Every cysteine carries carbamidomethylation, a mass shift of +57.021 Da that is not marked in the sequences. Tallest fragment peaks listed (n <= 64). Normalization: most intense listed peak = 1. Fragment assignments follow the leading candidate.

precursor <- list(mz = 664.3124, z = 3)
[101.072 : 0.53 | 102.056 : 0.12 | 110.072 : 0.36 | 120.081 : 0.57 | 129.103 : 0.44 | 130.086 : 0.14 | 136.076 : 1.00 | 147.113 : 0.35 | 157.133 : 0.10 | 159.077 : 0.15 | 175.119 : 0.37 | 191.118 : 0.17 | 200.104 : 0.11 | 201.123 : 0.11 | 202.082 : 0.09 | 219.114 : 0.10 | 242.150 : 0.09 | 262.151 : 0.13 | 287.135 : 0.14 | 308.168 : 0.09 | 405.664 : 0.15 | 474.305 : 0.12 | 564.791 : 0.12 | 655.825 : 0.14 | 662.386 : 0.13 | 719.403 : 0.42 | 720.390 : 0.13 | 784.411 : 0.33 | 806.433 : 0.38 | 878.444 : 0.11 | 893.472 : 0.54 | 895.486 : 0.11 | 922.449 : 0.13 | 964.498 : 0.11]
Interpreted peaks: 175.119 y1; 474.305 y4; 662.386 y6; 719.403 y7; 806.433 y8; 893.472 y9; 964.498 y10; 219.114 b2; 191.118 a2; 287.135 internal-SAQ; 101.072 Imm-Q; 120.081 Imm-F
Best match: AFM(+15.99)DIM(+15.99)SAQASSGSTSVLR
Certainty: highly likely, 90%
Other contenders: none
Mods: oxidation on M3 and oxidation on M6; Elemental formula: C81H135N23O31S2; Calculated monoisotopic mass: 1989.9136 Da; Mass error: +0.9 ppm; Cleavages seen: 8 of 18; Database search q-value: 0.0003; Organism: Homo sapiens; Observed mass: 1989.915 Da

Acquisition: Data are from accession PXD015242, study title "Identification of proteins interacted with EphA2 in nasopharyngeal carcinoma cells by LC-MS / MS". The biological material was derived from Homo sapiens. Sample conditions: strain: 5-8F nasopharyngeal carcinoma cell line; material: cell lysate; health: nasopharyngeal carcinoma; extract: anti-EphA2 co-immunoprecipitate, SDS-PAGE in-gel tryptic digest. Digested with trypsin. Instrument: Q Exactive (fragmentation by HCD).